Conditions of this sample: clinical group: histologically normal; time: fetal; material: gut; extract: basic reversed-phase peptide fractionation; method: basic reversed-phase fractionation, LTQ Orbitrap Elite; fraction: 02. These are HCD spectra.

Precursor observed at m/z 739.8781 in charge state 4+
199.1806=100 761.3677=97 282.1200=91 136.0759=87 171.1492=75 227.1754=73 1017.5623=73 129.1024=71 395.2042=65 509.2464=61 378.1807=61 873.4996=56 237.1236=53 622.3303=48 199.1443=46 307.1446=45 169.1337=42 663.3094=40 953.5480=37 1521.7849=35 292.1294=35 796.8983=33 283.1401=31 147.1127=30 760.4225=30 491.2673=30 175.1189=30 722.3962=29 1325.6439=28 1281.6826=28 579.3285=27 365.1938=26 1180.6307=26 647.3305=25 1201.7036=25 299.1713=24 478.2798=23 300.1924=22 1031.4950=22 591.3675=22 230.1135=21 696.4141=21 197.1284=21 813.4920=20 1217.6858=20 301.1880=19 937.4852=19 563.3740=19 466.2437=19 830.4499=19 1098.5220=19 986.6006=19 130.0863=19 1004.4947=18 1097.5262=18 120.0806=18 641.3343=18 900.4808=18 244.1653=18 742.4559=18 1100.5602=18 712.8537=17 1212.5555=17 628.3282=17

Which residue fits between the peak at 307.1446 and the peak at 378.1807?
Taking the difference yields 71.0361, in agreement with alanine (A), residue mass 71.0371.

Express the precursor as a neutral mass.
Multiplying (m/z − 1.00728) by 4 gives a neutral mass of 2955.483 Da.

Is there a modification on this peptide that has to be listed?
Yes, record carbamidomethylation on C19 and carbamidomethylation on C26.

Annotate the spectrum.
m/z 129.1024: y1-H2O
m/z 130.0863: y1-NH3
m/z 136.0759: immonium Y
m/z 147.1127: y1
m/z 199.1806: a2
m/z 227.1754: b2
m/z 283.1401: int PGQ
m/z 292.1294: int AGY
m/z 299.1713: int GQI
m/z 307.1446: y2
m/z 365.1938: int LNH
m/z 378.1807: y3
m/z 478.2798: int ILNH
m/z 491.2673: y4
m/z 591.3675: b5
m/z 628.3282: y5
m/z 663.3094: y11^2+
m/z 712.8537: y12^2+
m/z 761.3677: y13^2+
m/z 796.8983: y14^2+
m/z 873.4996: b8
m/z 937.4852: y8
m/z 986.6006: b9
m/z 1097.5262: y20-H2O^2+
m/z 1212.5555: y10

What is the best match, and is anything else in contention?
IILNHPGQISAGYAPVLDC(cam)HTAHIAC(cam)K (firm)

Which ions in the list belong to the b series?
b2, b5, b8 and b9.

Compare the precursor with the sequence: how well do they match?
m/z calculated: 739.8785. Resulting error: -0.5 ppm.

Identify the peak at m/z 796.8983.
m/z: 796.8983 | Ion: y14^2+ | Description: the last 14 residues (APVLDCHTAHIACK), charge 2+